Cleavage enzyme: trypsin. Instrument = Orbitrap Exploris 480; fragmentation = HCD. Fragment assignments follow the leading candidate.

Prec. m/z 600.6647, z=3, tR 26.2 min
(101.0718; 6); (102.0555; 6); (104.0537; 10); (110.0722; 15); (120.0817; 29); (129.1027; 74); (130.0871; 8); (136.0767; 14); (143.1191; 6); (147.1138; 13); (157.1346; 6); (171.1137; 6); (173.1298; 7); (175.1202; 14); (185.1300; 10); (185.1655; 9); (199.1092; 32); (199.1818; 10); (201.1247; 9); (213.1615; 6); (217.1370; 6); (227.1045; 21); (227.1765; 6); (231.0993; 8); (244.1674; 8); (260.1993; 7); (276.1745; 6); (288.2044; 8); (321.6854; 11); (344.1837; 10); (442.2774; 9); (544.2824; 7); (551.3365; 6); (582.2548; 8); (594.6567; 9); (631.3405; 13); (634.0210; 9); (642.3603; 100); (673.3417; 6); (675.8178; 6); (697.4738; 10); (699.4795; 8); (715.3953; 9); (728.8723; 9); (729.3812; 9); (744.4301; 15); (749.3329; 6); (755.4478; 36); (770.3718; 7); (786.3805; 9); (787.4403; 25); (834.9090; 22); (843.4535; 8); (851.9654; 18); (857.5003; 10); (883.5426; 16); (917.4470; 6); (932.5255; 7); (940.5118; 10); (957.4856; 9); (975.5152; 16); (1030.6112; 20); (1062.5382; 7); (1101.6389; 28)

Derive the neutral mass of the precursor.
The expression (m/z − 1.00728) × 3 evaluates to 1798.972 Da.

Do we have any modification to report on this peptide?
No reportable modification.

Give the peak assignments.
ion	m/z
y1 +R	175.1202
y2 +L	288.2044
y5 +PQE	642.3603
y5++	321.6854
y6 +L	755.4478
y7 +K	883.5426
y7++	442.2774
y8 +F	1030.6112
y9 +A	1101.6389
y14++	787.4403
y15++ +E	851.9654
b2 +PE	227.1045
b8	770.3718
b9 +F	917.4470
y15-NH3++	843.4535
b6-H2O	582.2548
a2	199.1092
parent-H2O+++	594.6567
internal-VA-CO	143.1191
internal-VA	171.1137
internal-TV-CO	173.1298
internal-TV	201.1247
internal-FK	276.1745
immonium Q	101.0718
immonium E	102.0555
immonium F	120.0817

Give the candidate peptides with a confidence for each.
PESANTVAFKLPQELR
Confidence: 0.99
Other candidates: nothing close

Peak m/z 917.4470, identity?
At m/z 917.4470: b9, corresponding to the first 9 residues (PESANTVAF), charge 1+.

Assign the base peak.
The signal at m/z 642.3603 corresponds to y5, namely the last 5 residues (PQELR), charge 1+.

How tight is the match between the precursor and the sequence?
Computed m/z 600.6599, giving +8.1 ppm error.

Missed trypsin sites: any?
It contains 1, located after K10.